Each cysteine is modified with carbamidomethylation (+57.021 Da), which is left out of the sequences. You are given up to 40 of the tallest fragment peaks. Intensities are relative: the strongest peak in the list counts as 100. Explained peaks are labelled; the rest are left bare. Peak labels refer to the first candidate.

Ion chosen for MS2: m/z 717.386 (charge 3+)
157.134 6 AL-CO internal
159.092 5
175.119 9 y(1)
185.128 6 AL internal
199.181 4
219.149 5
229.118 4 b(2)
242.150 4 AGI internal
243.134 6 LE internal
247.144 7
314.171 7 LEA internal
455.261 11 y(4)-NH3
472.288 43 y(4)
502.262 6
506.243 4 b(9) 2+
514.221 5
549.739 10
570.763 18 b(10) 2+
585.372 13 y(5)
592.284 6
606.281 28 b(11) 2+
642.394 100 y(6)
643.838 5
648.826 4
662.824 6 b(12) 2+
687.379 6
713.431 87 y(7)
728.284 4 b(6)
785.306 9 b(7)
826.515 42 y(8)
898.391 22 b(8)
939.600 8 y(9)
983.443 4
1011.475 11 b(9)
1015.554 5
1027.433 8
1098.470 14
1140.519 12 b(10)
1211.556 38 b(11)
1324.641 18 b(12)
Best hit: IDMCHAGILEALLAGLPSIR (near certain, 99%)
Modifications: only the fixed ones; Formula: C94H160N26O27S2; Calculated monoisotopic mass: 2149.1388 Da; Matched intensity: 85%; Bonds covered: 13 of 19; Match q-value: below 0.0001; Protein match: ATP phosphoribosyltransferase regulatory subunit (hisZ, Q0K971)

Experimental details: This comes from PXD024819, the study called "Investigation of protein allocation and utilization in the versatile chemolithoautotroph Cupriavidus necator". The sample material stems from Cupriavidus necator H16. Experimental condition: strain: H16 (DSM 428); genome: GCA_000009285.2; material: whole cells; setting: chemostat steady state; medium: minimal medium, ammonium limitation (fructose carbon source); dilution rate: 0.25 per hour. Protease used: trypsin. Spectra were acquired by HCD fragmentation; the instrument was Q Exactive HF.